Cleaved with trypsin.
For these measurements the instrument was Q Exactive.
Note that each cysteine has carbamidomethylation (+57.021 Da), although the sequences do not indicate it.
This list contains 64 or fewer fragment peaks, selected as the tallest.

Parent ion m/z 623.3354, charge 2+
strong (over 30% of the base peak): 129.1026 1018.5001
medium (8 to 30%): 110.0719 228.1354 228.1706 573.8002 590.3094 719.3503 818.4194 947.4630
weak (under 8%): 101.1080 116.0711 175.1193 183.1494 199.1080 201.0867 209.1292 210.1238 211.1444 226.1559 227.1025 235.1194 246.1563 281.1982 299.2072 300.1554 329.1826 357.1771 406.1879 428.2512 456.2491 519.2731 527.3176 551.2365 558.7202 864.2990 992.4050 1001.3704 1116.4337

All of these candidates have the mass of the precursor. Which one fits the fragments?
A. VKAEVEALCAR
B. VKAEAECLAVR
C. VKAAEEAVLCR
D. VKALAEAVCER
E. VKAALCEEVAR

Selected: A, VKAEVEALCAR. Match counts for b and y ions: 14 for A, 8 for B, 6 for C, 6 for D and 7 for E.

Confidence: confident, 99%
Ion assignments:
| m/z | ion |
|---|---|
| 175.12 | y1 |
| 246.16 | y2 |
| 406.19 | y3 |
| 519.27 | y4 |
| 590.31 | y5 |
| 719.35 | y6 |
| 818.42 | y7 |
| 947.46 | y8 |
| 1018.50 | y9 |
| 573.80 | y10^2 |
| 228.17 | b2 |
| 299.21 | b3 |
| 428.25 | b4 |
| 527.32 | b5 |
| 211.14 | b2-NH3 |
| 281.20 | b3-H2O |
| 201.09 | int. AE |
| 300.16 | int. AEV |
| 329.18 | int. KAE |
| 101.11 | immonium K |